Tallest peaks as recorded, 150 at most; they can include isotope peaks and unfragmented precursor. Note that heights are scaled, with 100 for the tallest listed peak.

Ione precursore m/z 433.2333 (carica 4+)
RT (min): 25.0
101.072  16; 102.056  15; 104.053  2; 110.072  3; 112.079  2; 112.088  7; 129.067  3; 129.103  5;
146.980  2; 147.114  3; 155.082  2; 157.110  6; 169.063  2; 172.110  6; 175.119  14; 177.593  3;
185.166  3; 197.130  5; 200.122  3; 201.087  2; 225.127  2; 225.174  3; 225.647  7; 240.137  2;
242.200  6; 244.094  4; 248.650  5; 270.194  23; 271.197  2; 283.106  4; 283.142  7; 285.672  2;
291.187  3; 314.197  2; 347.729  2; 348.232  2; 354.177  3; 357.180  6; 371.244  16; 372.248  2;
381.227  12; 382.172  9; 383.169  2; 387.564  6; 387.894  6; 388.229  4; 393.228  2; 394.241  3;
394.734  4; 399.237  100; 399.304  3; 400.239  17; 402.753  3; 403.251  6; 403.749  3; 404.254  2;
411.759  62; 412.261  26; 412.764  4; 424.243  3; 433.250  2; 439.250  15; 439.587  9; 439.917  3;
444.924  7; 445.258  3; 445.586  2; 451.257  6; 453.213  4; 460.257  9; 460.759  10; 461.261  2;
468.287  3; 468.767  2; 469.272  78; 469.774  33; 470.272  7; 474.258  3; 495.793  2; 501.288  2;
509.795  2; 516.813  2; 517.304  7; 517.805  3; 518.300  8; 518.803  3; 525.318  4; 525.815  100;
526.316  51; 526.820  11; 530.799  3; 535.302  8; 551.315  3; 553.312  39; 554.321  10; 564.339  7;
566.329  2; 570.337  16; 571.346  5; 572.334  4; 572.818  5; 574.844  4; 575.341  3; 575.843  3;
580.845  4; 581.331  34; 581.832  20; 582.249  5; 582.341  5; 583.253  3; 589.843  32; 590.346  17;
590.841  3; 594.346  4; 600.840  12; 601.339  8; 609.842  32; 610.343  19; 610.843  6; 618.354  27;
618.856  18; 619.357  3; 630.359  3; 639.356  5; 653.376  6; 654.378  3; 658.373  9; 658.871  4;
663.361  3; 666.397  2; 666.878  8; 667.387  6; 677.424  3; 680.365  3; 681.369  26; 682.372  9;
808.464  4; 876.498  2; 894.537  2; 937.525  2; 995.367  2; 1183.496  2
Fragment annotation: y1 +K = 147.114, y4 +FKE = 551.315, y5 +E = 680.365, y6 +K = 808.464, y7^2 +Q = 468.767, y8^2 +V = 518.300, y9^2 +I = 574.844, y10^2 +E[Dehydrated] = 630.359, b6 = 582.249, y1-18 = 129.103, y7-17^2 = 460.257, y8-17^2 = 509.795, y9-17^2 = 566.329, b2-17 = 169.063, b3-18 = 283.106, b4-18 = 382.172, b5-18 = 453.213, a1 = 101.072, imm(E) = 102.056, y7-17^2 isotope = 460.759, y7-17^2 2nd isotope = 461.261, y8^2 isotope = 518.803, y9^2 isotope = 575.341, y9^2 2nd isotope = 575.843, b6 isotope = 583.253
What it could be:
1) QGDVAE[Dehydrated]IVQKEFKEK [0.25]
2) QGD[Dehydrated]VAEIVQKEFKEK [0.15]

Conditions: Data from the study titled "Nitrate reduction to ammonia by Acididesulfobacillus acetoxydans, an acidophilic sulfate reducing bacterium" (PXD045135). The material is from Acididesulfobacillus acetoxydans. Cleavage enzyme: trypsin. Acquisition details: instrument Orbitrap Exploris 480, fragmentation HCD.